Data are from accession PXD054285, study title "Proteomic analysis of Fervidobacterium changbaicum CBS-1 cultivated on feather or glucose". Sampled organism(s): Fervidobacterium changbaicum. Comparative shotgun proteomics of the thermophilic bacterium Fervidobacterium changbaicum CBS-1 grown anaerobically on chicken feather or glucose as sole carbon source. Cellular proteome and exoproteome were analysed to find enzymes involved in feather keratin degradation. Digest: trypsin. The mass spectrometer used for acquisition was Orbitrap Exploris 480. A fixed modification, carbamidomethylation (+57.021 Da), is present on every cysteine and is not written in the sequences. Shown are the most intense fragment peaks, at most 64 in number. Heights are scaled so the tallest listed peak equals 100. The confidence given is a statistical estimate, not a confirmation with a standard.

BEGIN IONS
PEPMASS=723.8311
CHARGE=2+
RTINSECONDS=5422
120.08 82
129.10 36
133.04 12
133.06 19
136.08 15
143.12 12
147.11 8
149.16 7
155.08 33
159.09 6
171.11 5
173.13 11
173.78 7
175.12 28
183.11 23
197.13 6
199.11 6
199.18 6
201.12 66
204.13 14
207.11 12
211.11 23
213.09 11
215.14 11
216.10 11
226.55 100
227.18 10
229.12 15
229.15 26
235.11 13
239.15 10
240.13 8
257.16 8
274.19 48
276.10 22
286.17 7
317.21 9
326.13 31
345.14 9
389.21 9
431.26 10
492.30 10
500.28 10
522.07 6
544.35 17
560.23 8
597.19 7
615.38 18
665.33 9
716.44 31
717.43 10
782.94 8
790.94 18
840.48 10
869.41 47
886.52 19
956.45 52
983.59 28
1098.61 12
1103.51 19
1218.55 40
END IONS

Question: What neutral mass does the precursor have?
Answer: The expression (m/z − 1.00728) × 2 evaluates to 1445.648 Da.

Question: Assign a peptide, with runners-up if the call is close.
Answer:
  EVDFSFGFEDVR 99%

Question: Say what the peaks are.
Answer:
| m/z | ion |
|---|---|
| 120.08 | F immonium |
| 175.12 | y1 |
| 201.12 | a2 |
| 207.11 | int FS-CO |
| 211.11 | b2-H2O |
| 229.12 | b2 |
| 235.11 | int FS |
| 257.16 | y2-NH3 |
| 274.19 | y2 |
| 326.13 | b3-H2O |
| 389.21 | y3 |
| 560.23 | b5-H2O |
| 665.33 | y5 |
| 869.41 | y7 |
| 956.45 | y8 |
| 1103.51 | y9 |
| 1218.55 | y10 |

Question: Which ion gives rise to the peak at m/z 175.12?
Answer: The ion y1 gives the peak at m/z 175.12; it corresponds to the last residue (R), charge 1+.

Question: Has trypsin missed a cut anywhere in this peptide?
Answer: No.

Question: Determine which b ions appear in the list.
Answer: b2.